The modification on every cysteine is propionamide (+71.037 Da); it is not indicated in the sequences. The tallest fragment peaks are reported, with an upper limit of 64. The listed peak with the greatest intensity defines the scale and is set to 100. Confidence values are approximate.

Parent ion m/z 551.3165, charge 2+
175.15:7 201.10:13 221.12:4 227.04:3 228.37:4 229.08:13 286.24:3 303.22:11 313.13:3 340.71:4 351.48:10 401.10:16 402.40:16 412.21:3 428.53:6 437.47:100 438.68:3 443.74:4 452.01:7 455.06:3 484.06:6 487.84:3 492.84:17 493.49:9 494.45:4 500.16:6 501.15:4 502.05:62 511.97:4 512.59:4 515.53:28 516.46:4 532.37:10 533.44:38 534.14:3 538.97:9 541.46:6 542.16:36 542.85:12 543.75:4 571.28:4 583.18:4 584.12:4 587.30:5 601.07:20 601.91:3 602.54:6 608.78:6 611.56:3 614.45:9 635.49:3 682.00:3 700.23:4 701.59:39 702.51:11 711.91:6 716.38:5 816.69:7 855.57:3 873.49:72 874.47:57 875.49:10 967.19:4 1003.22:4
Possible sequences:
1) VEGDSVIVKR: 99%
Modified residues: none
Molecular formula: C47H84N14O16
Error: -0.5 ppm
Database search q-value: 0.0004
Observed mass: 1100.618 Da
Order not fixed by the main ion series: G3-D4
Fragment matches:
  437.47 y8++
  873.49 y8
  502.05 y9++
  701.59 y6
  542.16 precursor-H2O++
  515.53 y4
  492.84 y9-H2O++
  401.10 b4
  402.40 y3
  201.10 a2
  229.08 b2
  702.51 y6 isotope
  303.22 y2
  351.48 y6++
  614.45 y5
  175.15 y1
  587.30 b6
  700.23 b7
  516.46 y4 isotope
  855.57 y8-H2O

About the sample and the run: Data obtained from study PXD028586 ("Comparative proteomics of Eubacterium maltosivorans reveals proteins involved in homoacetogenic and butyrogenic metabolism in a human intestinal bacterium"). Derived from Eubacterium maltosivorans. Conditions of this sample: material: cells; time: late exponential phase. The digest was prepared with trypsin. Fragmentation was carried out by CID, with LTQ Orbitrap as the instrument. Fragment m/z values are accurate only to about 0.5.